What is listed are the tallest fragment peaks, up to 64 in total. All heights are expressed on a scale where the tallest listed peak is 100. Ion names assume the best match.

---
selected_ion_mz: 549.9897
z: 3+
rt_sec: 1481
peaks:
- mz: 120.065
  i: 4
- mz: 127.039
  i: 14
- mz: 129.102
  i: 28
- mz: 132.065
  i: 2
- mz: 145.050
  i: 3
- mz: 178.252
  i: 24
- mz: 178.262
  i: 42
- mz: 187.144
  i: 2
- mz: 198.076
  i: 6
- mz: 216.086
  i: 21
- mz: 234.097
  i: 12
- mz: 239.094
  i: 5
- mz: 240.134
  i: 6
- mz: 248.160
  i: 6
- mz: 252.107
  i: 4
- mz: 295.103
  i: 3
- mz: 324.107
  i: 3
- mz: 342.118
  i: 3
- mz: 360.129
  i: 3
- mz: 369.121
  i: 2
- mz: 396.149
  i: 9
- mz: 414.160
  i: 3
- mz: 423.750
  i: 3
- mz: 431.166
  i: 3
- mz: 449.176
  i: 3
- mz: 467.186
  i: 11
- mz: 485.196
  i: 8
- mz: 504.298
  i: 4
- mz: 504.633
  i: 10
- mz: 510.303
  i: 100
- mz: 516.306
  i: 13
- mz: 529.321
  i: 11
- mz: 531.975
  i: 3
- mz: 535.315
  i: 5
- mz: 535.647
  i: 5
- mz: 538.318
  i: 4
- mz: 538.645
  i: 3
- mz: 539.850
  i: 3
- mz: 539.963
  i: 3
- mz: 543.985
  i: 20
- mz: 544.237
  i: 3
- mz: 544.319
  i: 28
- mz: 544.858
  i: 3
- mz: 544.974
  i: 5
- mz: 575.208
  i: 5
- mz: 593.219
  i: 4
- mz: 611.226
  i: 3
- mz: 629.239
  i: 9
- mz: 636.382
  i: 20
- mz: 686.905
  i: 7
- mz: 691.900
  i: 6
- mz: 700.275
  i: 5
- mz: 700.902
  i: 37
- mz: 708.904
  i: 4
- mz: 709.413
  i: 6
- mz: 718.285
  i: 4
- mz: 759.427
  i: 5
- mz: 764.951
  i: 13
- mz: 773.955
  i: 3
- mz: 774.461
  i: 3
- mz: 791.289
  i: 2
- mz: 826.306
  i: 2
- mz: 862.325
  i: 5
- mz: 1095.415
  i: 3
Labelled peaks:
| m/z | ion |
|---|---|
| 120.065 | y1 |
| 248.160 | y2 |
| 529.321 | y9 2+ |
| 423.750 | b7 2+ |
| 636.382 | b11 2+ |
| 700.902 | b12 2+ |
| 764.951 | b13 2+ |
| 708.904 | y12-NH3 2+ |
| 759.427 | y13-NH3 2+ |
| 691.900 | b12-H2O 2+ |
| 187.144 | a2 |
| 543.985 | precursor-H2O 3+ |
| 544.319 | precursor-H2O 3+ M+1 |
Sequence: LTGYRVRVTPKEKT
Assignment confidence: 90%
Elemental formula: C73H126N22O21 | Precursor mass error: +0.3 ppm | Intensity explained: 27% | From protein: Fibronectin (FN1, P02751) | Location: 1840-1853 | Species: Homo sapiens | Order not fixed by the main ion series: L1-R5, V6-R7, V8-K11

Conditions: Sample: Homo sapiens. Proteolytic digestion was not part of the sample preparation. Instrument = Orbitrap Fusion Lumos; fragmentation = HCD.